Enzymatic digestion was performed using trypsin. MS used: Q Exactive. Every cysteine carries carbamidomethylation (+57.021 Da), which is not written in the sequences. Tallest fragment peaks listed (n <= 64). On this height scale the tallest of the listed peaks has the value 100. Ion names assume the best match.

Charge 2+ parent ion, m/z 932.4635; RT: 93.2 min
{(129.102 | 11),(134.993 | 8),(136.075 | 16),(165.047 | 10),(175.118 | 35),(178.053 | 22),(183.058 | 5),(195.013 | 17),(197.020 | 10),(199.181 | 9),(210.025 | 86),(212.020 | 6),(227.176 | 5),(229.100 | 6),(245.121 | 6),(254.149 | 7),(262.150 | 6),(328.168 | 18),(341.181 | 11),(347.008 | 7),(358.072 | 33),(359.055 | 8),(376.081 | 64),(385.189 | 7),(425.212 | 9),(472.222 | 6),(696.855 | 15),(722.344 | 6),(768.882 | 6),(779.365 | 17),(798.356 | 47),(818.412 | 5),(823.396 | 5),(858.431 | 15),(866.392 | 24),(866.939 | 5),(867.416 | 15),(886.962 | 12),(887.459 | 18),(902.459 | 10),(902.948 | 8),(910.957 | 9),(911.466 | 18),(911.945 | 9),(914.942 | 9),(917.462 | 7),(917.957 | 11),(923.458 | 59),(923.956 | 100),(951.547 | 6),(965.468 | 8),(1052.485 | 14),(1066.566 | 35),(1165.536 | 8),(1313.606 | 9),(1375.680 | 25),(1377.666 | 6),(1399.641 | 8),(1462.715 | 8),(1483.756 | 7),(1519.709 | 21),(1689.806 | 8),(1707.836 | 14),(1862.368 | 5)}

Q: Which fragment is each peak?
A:
y1 +R	175.118
y2 +S	262.150
y3 +Y	425.212
y6 +NVC	798.356
y11^2+	696.855
y13^2+ +GS	768.882
y14^2+ +V	818.412
y15^2+ +P	866.939
b2 +MP	229.100
b3 +V	328.168
b4 +G	385.189
b5 +S	472.222
b9	951.547
b10 +D	1066.566
b15	1689.806
y2-NH3	245.121
y9-NH3	1165.536
y11-NH3	1375.680
y12-NH3	1462.715
y15-NH3^2+	858.431
precursor-H2O^2+	923.458
precursor-NH3^2+	923.956
internal-LL-CO	199.181
internal-LL	227.176
internal-PVG	254.149
internal-PVGS	341.181
immonium Y	136.075

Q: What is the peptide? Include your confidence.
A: MPVGSPLLRDNVCYSR
Confidence: 99%

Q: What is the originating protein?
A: Large ribosomal subunit protein mL66 (MRPS18A, Q9NVS2, Homo sapiens), residues 174 to 189.

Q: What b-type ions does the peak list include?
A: b2, b3, b4, b5, b9, b10 and b15.

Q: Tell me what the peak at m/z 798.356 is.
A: Ion y6 is the peak at m/z 798.356: the last 6 residues (NVCYSR), charge 1+.